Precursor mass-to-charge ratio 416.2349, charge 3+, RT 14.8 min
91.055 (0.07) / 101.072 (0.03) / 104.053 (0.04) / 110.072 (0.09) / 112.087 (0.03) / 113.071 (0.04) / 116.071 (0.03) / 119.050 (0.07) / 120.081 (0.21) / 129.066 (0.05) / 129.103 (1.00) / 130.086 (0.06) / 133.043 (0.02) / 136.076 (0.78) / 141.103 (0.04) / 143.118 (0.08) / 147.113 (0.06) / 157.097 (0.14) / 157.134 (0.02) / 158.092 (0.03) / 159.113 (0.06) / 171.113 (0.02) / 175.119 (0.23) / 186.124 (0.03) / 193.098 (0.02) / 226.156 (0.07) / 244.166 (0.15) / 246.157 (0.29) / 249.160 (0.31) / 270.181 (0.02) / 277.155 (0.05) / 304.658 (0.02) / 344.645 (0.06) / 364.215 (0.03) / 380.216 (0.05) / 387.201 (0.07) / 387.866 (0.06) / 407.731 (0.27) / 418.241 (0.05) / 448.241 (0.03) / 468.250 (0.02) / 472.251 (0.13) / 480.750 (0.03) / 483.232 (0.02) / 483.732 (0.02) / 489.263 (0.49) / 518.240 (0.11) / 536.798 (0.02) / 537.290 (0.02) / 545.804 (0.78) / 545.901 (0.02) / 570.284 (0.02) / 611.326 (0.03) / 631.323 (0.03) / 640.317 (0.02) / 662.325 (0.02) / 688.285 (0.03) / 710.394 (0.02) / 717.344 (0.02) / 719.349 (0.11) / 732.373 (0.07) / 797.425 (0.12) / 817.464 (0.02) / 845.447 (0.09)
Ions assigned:
129.10,a2
545.80,y9^2+
136.08,imm Y
489.26,y8^2+
249.16,internal LY-CO
246.16,y2
407.73,y7^2+
175.12,y1
157.10,b2
472.25,y4
797.43,y7-NH3
277.16,internal LY
158.09,y1-NH3
480.75,y8-NH3^2+
611.33,y5-NH3
364.22,y6^2+
112.09,imm R-NH3
710.39,y6-NH3
270.18,b3
537.29,y9-NH3^2+
536.80,b10^2+
Peptide call: GVLYSVRPEAR
Probability correct: 99%
Elemental formula: C55H91N17O16 | Calculated mass: 1245.6830 Da | Error: -0.1 ppm | Cleavages seen: 7 of 10 | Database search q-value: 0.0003 | Measured neutral mass: 1245.683 Da

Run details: The protease used was trypsin. MS/MS on Q Exactive, fragmentation by HCD.